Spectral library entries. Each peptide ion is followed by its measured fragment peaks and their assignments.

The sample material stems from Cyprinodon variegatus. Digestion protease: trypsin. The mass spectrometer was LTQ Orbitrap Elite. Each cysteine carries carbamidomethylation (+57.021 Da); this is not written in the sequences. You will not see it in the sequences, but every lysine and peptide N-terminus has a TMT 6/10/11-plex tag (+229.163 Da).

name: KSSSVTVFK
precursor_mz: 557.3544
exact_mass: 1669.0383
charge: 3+
	110.071,1
	120.081,1 "Imm-F"
	186.154,1
	230.170,8 "cleaved tag"
	248.181,6
	251.248,15
	253.242,16
	255.249,22
	255.261,9
	257.255,9
	257.268,6
	259.274,4
	367.251,2
	368.229,1
	376.275,5 "y(1)+"
	443.308,1
	445.886,100
	515.817,3 "b(6)-H2O++"
	523.343,6 "y(2)+"
	531.278,1
	622.414,2 "y(3)+"
	723.459,3 "y(4)+"
	758.471,1
	761.488,3 "b(3)+"
	820.527,7 "a(4)+"
	848.522,8 "b(4)+"
	919.594,9 "a(5)+"
	947.583,6 "b(5)+"
	1020.648,3 "a(6)+"
	1048.633,7 "b(6)+"
	1083.615,1 "y(8)+"
	1147.708,2 "b(7)+"
	1359.800,2
	1361.796,1
	1512.914,4
	1514.931,4
	1670.045,5 "precursor+"
$$$$
Reliability: 99%

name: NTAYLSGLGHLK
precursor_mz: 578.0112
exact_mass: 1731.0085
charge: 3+
	110.071,50 "Imm-H"
	120.081,4
	136.076,27 "Imm-Y"
	167.093,7 "int(GH-CO)"
	173.149,5
	178.060,6
	188.160,4
	195.088,17 "int(GH)"
	230.170,44 "cleaved tag"
	242.149,4
	248.180,10
	251.248,51
	255.249,100
	255.261,53
	257.255,32
	257.268,32
	259.262,21
	261.268,20
	280.219,4
	313.713,8 "y(3)++"
	324.705,5
	342.744,4
	344.213,7 "b(1)+"
	376.276,55 "y(1)+"
	385.289,5
	399.286,12
	429.089,20
	434.824,5
	448.819,9
	472.269,5
	488.303,7 "a(3)+"
	489.360,55 "y(2)+"
	516.297,64 "b(3)+"
	569.883,4
	587.428,4
	632.882,5
	651.365,9 "a(4)+"
	662.139,4
	679.362,55 "b(4)+"
	683.441,22 "y(4)+"
	792.444,14 "b(5)+"
	802.307,5
	879.471,10 "b(6)+"
	918.484,5 "b(7)-H2O+"
	936.499,24 "b(7)+"
	940.575,8 "y(7)+"
	1021.585,4
	1050.584,6
	1061.601,5
	1088.321,5
	1106.601,5 "b(9)+"
	1126.428,4
	1127.350,4
	1157.923,5
	1176.135,4
	1202.209,5
	1208.313,5
	1238.598,5
	1259.793,5
	1399.782,5
	1499.661,7
	1503.991,5
	1550.410,5
	1583.691,6
$$$$
Reliability: 99%

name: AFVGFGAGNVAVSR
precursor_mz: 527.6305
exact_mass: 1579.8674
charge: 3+
	120.081,66 "Imm-F"
	143.118,6 "int(VA-CO)"
	158.092,4 "y(1)-NH3+"
	171.113,9 "int(VA)"
	172.072,12 "int(GN)"
	175.119,23 "y(1)+"
	177.102,6 "int(GF-CO)"
	205.097,5 "int(GF)"
	209.217,5
	230.170,23 "cleaved tag"
	243.108,5 "int(AGN)"
	245.124,11 "y(2)-NH3+"
	251.248,24
	255.249,28
	255.261,24
	257.267,9
	261.268,7
	262.150,9 "y(2)+"
	271.139,6 "int(GNV)"
	297.154,5
	301.207,30 "b(1)+"
	317.175,6
	342.177,7 "int(AGNV)"
	343.253,6
	361.218,13 "y(3)+"
	388.388,12
	420.280,11 "a(2)+"
	432.257,37 "y(4)+"
	448.276,55 "b(2)+"
	473.325,6
	519.348,9 "a(3)+"
	531.322,8 "y(5)+"
	541.310,8
	545.417,11
	547.345,25 "b(3)+"
	568.197,5
	575.314,6
	604.365,100 "b(4)+"
	645.366,10 "y(6)+"
	685.361,8 "y(7)-NH3+"
	694.823,5
	702.387,29 "y(7)+"
	707.299,5
	723.440,19 "a(5)+"
	751.430,9 "b(5)+"
	773.426,8 "y(8)+"
	808.456,33 "b(6)+"
	813.414,5 "y(9)-NH3+"
	830.442,15 "y(9)+"
	851.494,6 "a(7)+"
	852.764,5
	873.751,5
	873.972,5
	879.485,7 "b(7)+"
	926.901,5
	936.502,7 "b(8)+"
	964.944,5
	982.391,5
	1055.196,5
	1061.562,5
	1078.366,6
	1162.466,6
	1241.659,5
	1305.563,6
$$$$
Reliability: 99%

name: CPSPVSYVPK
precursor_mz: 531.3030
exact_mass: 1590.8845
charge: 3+
	101.071,4
	110.071,38
	112.112,6
	120.081,9
	136.076,63 "Imm-Y"
	162.091,20
	173.150,8
	193.634,11
	223.108,7
	230.170,63 "cleaved tag"
	248.180,57
	251.248,71
	253.242,51
	255.248,76
	255.261,35
	257.255,39
	257.268,26
	261.269,21
	266.150,7
	275.176,11
	287.647,8
	289.208,9
	315.261,4
	317.202,40
	344.212,6
	351.149,4
	362.206,6 "a(1)+"
	376.276,49 "y(1)+"
	390.201,28 "b(1)+"
	429.090,11
	447.313,29
	473.329,100 "y(2)+"
	491.312,10
	521.822,5
	546.291,26 "a(3)+"
	549.321,7
	556.275,36 "b(3)-H2O+"
	560.398,6
	574.285,53 "b(3)+"
	577.320,5
	594.346,6
	615.494,4
	705.373,4
	713.866,7
	742.413,11 "a(5)+"
	764.410,5
	770.405,9 "b(5)+"
	829.554,9
	839.428,21 "b(6)-H2O+"
	857.436,17 "b(6)+"
	934.261,5
	993.502,5
	1007.104,5
	1041.633,19
	1076.409,4
	1128.351,4
	1303.452,7
	1332.472,4
	1383.376,5
	1387.630,4
	1535.245,5
	1545.838,7
	1556.621,5
	1584.304,6
$$$$
Reliability: 99%